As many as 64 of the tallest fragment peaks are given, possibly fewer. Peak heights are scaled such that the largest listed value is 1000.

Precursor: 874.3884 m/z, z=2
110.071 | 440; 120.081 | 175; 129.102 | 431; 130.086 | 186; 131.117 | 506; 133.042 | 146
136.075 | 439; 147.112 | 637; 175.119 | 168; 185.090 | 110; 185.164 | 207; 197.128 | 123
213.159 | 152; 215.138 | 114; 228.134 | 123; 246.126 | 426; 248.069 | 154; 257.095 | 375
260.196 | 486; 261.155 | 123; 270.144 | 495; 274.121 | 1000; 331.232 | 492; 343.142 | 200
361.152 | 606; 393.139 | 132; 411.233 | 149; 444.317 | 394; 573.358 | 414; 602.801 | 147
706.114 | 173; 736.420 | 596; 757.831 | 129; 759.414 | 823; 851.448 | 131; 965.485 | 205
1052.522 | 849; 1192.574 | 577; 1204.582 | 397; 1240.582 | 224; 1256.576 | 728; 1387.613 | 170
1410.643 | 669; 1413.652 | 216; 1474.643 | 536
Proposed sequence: IC[Carbamidomethyl]SMGM[Oxidation]SNDYELAIK
Probability: 95%
Lower-ranked matches: IC[Carbamidomethyl]SM[Oxidation]GMSNDYELAIK, probability 5%
The doubt is over which residue is modified.
Modifications: carbamidomethylation on C2 and oxidation on M6
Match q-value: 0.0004
Precursor neutral mass: 1746.762 Da
Interpreted peaks (best match):
m/z 147.112: y1
m/z 260.196: y2
m/z 331.232: y3
m/z 444.317: y4
m/z 573.358: y5
m/z 736.420: y6
m/z 851.448: y7
m/z 965.485: y8
m/z 1052.522: y9
m/z 1256.576: y11
m/z 1387.613: y12
m/z 1474.643: y13
m/z 274.121: b2
m/z 361.152: b3
m/z 129.102: y1-H2O
m/z 130.086: y1-NH3
m/z 1192.574: y11-CH4SO
m/z 1410.643: y13-CH4SO
m/z 343.142: b3-H2O
m/z 246.126: a2
m/z 248.069: internal C[Carbamidomethyl]S
m/z 393.139: internal NDY
m/z 133.042: C(cam) immonium
m/z 136.075: Y immonium

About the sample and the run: The proteins had been digested by trypsin.